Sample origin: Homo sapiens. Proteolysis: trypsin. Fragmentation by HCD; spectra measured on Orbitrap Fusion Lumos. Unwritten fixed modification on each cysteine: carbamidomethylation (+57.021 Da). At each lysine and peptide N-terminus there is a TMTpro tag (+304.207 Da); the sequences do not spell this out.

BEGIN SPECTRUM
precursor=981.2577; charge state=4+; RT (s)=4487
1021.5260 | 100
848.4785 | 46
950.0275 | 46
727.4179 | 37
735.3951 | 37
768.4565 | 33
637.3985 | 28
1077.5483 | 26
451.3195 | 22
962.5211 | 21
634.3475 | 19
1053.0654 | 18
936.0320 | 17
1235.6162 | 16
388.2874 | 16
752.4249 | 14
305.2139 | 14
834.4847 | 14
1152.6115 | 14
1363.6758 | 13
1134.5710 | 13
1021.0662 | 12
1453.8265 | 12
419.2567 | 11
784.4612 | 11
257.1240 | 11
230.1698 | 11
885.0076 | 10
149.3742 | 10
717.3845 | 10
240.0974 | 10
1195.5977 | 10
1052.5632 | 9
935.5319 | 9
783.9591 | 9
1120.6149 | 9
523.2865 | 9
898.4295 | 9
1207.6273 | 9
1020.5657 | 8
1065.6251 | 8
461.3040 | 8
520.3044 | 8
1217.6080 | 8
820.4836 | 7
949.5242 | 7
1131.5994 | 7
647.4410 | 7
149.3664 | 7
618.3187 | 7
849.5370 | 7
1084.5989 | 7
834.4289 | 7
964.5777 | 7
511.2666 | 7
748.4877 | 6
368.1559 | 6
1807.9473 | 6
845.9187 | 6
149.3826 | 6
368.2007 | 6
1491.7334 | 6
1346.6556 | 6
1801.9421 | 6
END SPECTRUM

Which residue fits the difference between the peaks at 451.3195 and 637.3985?
The residue mass of tryptophan (W) is 186.0793, which matches the gap of 186.0790.

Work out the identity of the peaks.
{"451.3195": "y1", "637.3985": "y2", "752.4249": "y3", "1021.5260": "y6", "511.2666": "y6^2", "1453.8265": "y7", "727.4179": "y7^2", "783.9591": "y8^2", "834.4847": "y9^2", "885.0076": "y10^2", "935.5319": "y11^2", "1052.5632": "y13^2", "419.2567": "b1", "520.3044": "b2", "634.3475": "b3", "735.3951": "b4", "848.4785": "b5", "962.5211": "b6", "1077.5483": "b7", "1134.5710": "b8", "1235.6162": "b9", "1363.6758": "b10", "1491.7334": "b11", "368.2007": "y3-NH3^2", "1020.5657": "y13-CH4SO^2", "1207.6273": "y16-NH3^2", "717.3845": "b4-H2O", "1217.6080": "b9-H2O", "1346.6556": "b10-NH3", "820.4836": "a5", "257.1240": "int. QQ", "647.4410": "int. TIK", "748.4877": "int. TTIK", "305.2139": "intact tag", "784.4612": "y8^2+i", "936.0320": "y11^2+i", "1021.0662": "y13-CH4SO^2+i", "1053.0654": "y13^2+i"}

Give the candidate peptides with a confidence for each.
NTNTINN[Deamidated]GTQQQAQSM[Oxidation]TTTIKPGDDWK
Reliability: confident

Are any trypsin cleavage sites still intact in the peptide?
No site was missed.

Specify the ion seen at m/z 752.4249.
m/z: 752.4249 | Ion: y3 | Description: the last 3 residues (DWK), charge 1+

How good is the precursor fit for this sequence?
Taking 981.2572 as the calculated m/z, the error equals +0.5 ppm.